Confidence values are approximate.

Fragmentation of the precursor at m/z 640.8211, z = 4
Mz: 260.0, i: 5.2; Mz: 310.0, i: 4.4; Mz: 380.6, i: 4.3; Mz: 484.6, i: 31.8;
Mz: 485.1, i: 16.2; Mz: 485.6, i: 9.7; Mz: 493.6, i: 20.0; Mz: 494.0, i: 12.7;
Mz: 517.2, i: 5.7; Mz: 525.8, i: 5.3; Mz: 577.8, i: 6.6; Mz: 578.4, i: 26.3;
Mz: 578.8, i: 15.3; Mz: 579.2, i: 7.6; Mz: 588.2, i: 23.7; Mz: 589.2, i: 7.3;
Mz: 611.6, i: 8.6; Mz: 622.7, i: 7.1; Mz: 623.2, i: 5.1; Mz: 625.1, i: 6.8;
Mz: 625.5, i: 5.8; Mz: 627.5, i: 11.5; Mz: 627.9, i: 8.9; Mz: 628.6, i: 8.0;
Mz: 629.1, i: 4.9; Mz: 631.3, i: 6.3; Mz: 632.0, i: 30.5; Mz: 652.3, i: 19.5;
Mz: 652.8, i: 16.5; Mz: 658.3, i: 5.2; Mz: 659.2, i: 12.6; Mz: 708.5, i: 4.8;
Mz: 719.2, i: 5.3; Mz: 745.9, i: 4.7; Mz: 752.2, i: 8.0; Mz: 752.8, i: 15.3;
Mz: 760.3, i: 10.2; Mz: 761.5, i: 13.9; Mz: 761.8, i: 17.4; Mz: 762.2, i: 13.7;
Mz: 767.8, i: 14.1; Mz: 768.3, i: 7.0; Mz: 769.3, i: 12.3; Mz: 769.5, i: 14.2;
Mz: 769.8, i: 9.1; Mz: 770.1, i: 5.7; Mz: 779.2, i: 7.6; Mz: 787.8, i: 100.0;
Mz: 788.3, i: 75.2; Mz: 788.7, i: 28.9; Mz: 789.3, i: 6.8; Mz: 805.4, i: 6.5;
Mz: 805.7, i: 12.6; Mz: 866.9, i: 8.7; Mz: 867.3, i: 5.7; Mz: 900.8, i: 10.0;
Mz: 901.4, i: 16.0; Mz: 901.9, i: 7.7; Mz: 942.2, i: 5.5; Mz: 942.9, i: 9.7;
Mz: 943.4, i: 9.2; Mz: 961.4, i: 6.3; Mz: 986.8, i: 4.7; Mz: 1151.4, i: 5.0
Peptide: VHALSIGENSVHGSDAPETAAQEIK
Match confidence: 90%
Close rivals: n/a
Modifications: none | Precursor error: -0.5 ppm | Bonds covered: 7 of 24 | Observed mass: 2559.255 Da | Residues the ladder does not order: V1-D15, P17-E18, Q22-E23, I24-K25
Identified fragments: 787.8 b16++, 588.2 y5, 493.6 y9++, 901.4 b18++, 752.8 b15++, 767.8 b23+++ or y15-H2O++, 659.2 y6, 760.3 y7, 589.2 y5 isotope, 517.2 y4, 260.0 y2, 986.8 b20++, 380.6 y7++

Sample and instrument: The sample originates from Rhizobium cf. leguminosarum. The sample: material: whole cell lysate; treatment: sulfoquinovose. Proteins were digested with trypsin. Instrument = LTQ Orbitrap Elite; fragmentation = CID. MS2 resolution: low (0.5 m/z tolerance).